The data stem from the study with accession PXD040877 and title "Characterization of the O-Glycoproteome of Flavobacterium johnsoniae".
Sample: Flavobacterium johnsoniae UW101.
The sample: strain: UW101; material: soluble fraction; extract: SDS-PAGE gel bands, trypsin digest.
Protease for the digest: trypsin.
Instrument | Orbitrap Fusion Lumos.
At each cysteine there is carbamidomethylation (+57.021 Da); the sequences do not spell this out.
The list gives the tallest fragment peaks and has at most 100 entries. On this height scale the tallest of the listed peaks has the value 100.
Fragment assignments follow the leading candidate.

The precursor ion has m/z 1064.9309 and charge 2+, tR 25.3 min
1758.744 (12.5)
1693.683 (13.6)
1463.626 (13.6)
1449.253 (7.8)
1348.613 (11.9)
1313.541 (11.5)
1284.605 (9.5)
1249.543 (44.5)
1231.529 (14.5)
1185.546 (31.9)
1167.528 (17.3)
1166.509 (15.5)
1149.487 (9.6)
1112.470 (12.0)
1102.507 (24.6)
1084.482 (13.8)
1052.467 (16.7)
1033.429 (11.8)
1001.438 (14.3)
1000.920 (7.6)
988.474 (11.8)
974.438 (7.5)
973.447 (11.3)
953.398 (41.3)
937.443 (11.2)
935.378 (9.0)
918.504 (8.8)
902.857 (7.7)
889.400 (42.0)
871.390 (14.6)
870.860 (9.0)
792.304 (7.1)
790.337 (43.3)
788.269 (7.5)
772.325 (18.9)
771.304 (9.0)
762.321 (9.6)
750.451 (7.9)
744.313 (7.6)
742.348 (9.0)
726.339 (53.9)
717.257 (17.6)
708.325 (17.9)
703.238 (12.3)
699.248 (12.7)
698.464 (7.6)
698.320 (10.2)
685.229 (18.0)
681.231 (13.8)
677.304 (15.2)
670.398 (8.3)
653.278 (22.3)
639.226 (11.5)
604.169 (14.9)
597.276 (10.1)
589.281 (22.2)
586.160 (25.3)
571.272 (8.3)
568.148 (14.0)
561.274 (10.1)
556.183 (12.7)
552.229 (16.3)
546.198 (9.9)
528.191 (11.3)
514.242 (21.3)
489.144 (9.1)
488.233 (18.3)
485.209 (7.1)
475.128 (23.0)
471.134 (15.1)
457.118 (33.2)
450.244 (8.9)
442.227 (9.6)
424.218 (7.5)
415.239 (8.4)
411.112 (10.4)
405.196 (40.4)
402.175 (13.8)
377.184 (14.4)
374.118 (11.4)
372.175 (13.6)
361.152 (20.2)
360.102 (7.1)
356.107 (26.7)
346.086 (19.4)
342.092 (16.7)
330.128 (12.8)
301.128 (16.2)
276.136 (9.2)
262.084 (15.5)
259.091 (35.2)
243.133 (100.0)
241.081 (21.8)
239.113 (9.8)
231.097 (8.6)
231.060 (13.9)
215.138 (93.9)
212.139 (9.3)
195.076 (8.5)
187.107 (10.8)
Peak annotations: 243.133 = b_2; 215.138 = a_2; 726.339 = y_6-CH4SO; 1249.543 = y_10-CH4SO; 790.337 = y_6; 889.400 = y_7-CH4SO; 953.398 = y_7; 405.196 = y_3; 259.091 = y_2-H2O; 356.107 = int EED-H2O; 1102.507 = y_9-CH4SO; 475.128 = int EDDD; 653.278 = y_5; 589.281 = y_5-CH4SO; 514.242 = int NVYH; 361.152 = int VM(ox)N; 346.086 = int DDD; 772.325 = y_6-H2O; 488.233 = y_4-CH4SO; 717.257 = b_6; 1052.467 = y_8; 342.092 = int EDD-H2O; 552.229 = y_4; 1166.509 = y_9; 377.184 = int TM(ox)K; 402.175 = int YHT; 372.175 = b_3; 1693.683 = y_14-CH4SO; 330.128 = int DDV; 699.248 = b_6-H2O; 1112.470 = b_10-CH4SO; 1348.613 = y_11-CH4SO; 988.474 = y_8-CH4SO; 1313.541 = y_10; 374.118 = int EED; 1149.487 = y_9-NH3; 489.144 = int EEDD; 360.102 = int EDD
Candidate sequences:
- IEEDDDVM(ox)NVYHTM(ox)KEE, probability 0.99
Modified residues: oxidation on M8 and oxidation on M14 | Chemical formula: C87H133N21O37S2 | Calculated monoisotopic mass: 2127.8613 Da | Precursor error: -6.6 ppm | Cleavages seen: 11 of 16 | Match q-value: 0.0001 | Protein match: Probable transcriptional regulatory protein Fjoh_2560 (Fjoh_2560, A5FGS7) | Protein positions: 221-237 | Protein's organism: Flavobacterium johnsoniae | Neutral mass: 2127.847 Da